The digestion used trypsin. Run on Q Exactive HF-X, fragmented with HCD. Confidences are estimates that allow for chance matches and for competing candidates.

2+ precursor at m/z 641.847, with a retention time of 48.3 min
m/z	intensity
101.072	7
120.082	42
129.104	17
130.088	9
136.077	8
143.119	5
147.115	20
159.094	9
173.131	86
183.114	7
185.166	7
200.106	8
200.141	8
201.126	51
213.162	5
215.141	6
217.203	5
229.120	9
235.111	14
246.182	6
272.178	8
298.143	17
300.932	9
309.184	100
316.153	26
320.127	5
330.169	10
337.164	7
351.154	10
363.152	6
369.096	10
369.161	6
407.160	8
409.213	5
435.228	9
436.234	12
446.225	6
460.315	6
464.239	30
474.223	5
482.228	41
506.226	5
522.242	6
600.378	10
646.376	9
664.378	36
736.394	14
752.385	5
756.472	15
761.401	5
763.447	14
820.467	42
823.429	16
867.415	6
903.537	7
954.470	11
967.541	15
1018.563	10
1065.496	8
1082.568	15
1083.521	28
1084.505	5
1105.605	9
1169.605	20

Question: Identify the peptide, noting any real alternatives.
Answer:
1) ISDFGVGM(ox)TLVK	high, 99%

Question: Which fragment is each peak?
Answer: 147.115 y1; 246.182 y2; 460.315 y4; 664.378 y6; 763.447 y7; 820.467 y8; 967.541 y9; 1082.568 y10; 1169.605 y11; 201.126 b2; 316.153 b3; 129.104 y1-18; 130.088 y1-17; 600.378 y6-64; 756.472 y8-64; 903.537 y9-64; 1018.563 y10-64; 1105.605 y11-64; 183.114 b2-18; 298.143 b3-18; 173.131 a2; 185.166 internal LV-28; 213.162 internal LV; 215.141 internal TL; 320.127 internal DFG; 407.160 internal SDFG; 120.082 imm(F)

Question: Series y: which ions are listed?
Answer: y1, y2, y4, y6, y7, y8, y9, y10 and y11.

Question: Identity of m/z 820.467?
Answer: The m/z 820.467 peak is y8, meaning the last 8 residues (GVGMTLVK), charge 1+.

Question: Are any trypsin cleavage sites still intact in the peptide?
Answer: None present.

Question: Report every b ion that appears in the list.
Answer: b2 and b3.